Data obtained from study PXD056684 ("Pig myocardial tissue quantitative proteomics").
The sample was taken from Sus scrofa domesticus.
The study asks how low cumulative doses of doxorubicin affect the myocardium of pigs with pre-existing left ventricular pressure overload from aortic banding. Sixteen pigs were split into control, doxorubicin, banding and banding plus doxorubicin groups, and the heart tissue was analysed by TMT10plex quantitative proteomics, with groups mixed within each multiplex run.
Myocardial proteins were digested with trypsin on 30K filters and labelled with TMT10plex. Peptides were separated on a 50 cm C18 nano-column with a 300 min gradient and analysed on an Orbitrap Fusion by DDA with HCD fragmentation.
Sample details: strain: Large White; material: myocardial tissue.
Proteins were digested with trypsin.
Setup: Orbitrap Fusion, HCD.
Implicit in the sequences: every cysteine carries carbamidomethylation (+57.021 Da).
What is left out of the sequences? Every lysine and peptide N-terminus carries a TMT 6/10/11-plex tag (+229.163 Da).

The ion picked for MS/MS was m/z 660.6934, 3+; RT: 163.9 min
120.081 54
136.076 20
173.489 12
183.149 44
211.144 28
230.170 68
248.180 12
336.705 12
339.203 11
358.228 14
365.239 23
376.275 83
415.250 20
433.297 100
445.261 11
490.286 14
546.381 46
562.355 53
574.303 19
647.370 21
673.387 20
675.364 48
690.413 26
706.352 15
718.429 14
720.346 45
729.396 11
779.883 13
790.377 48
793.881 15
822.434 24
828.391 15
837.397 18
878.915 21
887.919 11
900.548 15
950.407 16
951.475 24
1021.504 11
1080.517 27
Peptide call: QGPYFEEPLQWK
Confidence: 99%
Alternative assignments: n/a
Modifications: only the fixed ones
Elemental formula: C89[13C]8H140N18[15N]2O24
Share of listed intensity explained: 48%
Backbone bonds with an ion: 9 of 11
Protein: Myomesin-3 (MYOM3, A0A4X1VZ22)
Organism: Sus scrofa
Neutral mass: 1979.058 Da
Annotation:
120.081 imm. F
136.076 imm. Y
230.170 cleaved tag
339.203 int(PLQ)
358.228 b(1)+
376.275 y(1)+
415.250 b(2)+
562.355 y(2)+
647.370 a(4)+
673.387 y(3)-NH3+
675.364 b(4)+
690.413 y(3)+
822.434 b(5)+
900.548 y(5)+
951.475 b(6)+
1080.517 b(7)+